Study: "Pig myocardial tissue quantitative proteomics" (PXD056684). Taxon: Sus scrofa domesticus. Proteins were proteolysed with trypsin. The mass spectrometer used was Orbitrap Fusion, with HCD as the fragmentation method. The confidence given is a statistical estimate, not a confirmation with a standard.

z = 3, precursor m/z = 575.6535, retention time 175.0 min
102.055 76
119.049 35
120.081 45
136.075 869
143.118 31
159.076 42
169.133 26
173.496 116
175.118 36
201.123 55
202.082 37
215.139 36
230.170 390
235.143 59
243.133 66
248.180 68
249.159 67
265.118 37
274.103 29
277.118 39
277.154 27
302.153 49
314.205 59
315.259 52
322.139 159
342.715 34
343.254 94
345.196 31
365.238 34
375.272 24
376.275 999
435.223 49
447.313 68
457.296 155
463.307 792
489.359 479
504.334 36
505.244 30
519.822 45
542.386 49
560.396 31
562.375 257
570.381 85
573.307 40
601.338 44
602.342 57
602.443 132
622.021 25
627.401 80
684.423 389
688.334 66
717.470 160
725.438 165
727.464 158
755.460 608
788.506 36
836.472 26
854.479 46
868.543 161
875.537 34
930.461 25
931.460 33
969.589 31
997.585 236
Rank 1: SAYLMGLNSADLLK[TMT6plex]
How sure: 0.99
Elemental formula: C74[13C]4H130N17[15N]O23S
Theoretical neutral mass: 1723.9381 Da
Precursor error: +0.3 ppm
Matched intensity: 41%
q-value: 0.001
Observed mass: 1723.939 Da
Assigned peaks:
* 376.275 = y1
* 489.359 = y2
* 602.443 = y3
* 717.470 = y4
* 788.506 = y5
* 875.537 = y6
* 159.076 = b2
* 322.139 = b3
* 435.223 = b4
* 274.103 = SAD internal
* 302.153 = LMG internal
* 136.075 = imm. Y
* 230.170 = tag ion